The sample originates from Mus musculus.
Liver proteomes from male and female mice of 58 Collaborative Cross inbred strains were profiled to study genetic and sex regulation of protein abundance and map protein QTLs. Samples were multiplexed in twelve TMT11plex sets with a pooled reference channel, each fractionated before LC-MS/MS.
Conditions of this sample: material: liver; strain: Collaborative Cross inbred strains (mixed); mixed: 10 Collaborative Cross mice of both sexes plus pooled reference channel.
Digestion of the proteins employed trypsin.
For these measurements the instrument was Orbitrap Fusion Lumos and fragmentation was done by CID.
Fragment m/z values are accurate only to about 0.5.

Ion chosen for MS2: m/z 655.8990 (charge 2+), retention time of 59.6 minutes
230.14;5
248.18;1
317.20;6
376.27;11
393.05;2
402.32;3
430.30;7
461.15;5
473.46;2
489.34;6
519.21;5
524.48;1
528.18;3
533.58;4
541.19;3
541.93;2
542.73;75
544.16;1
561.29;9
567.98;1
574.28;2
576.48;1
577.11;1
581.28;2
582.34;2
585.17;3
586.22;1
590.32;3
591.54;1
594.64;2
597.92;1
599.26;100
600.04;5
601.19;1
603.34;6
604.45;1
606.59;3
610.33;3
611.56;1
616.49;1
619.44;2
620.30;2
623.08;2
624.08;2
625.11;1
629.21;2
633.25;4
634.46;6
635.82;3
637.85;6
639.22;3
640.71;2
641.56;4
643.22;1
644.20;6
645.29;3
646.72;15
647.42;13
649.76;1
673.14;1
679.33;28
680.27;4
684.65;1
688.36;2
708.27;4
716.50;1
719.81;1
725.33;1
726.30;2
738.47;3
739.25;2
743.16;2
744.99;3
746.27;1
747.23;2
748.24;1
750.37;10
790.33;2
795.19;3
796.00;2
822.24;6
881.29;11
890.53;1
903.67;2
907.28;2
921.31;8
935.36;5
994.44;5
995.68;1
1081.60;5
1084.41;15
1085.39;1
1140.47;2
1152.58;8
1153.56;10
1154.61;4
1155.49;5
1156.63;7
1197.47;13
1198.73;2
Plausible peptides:
- [+229.1629]-SLMFNLK[+229.1629] - 85%
- [+229.1629]-SIMFNLK[+229.1629] - 15%
Modified residues: a TMT 6/10/11-plex tag on the N-terminus and a TMT 6/10/11-plex tag on K7 | Error: +0.1 ppm | Intensity explained: 16% | Bonds covered: 6 of 6 | Residues the ladder does not order: none
Annotation under the best match: 317.20 b1, 376.27 y1, 402.32 a2, 430.30 b2, 489.34 y2, 561.29 b3, 603.34 y3, 604.45 y3 M+1, 646.72 precursor-H2O++, 708.27 b4, 750.37 y4, 881.29 y5